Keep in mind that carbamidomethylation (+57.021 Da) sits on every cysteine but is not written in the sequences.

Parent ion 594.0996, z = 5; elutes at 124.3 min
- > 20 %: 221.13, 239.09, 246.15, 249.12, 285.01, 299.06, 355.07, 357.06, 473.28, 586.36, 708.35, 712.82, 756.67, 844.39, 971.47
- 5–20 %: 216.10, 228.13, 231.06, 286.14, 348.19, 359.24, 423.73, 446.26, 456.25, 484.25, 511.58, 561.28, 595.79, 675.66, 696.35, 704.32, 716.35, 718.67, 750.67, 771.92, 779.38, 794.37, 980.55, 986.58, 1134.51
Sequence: DALRETAVDHSNDPARFQEDLLNIAR (90%)
Modified residues: none; Calculated mass: 2965.4642 Da; Mass error: -0.9 ppm; Explained intensity: 42%; From protein: T-complex protein 1 subunit beta (CCT2, A0A671W8P1); Position in protein: 139-164; Organism: Sparus aurata; Neutral mass: 2965.462 Da
Fragment ions:
ion	m/z
internal LN	228.13
y2	246.15
internal AVD	286.14
y3	359.24
b4	456.25
y4	473.28
y5	586.36
b13^2	712.82
b20^3	756.67
y13^2	771.92
b21^3	794.37
b9	971.47
b20^2	1134.51

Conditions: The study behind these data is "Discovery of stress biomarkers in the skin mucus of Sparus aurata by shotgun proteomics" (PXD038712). This one is from Sparus aurata. Gilthead seabream were exposed to mild and more intense levels of different stressors (overcrowding, repeated net-handling, hypoxia) in triplicate tanks, with four fish per tank sampled. Skin mucus proteomes were profiled by shotgun proteomics to find minimally invasive stress biomarkers and stress-related pathway changes. Digestion of the proteins employed trypsin. Which instrument? Q Exactive.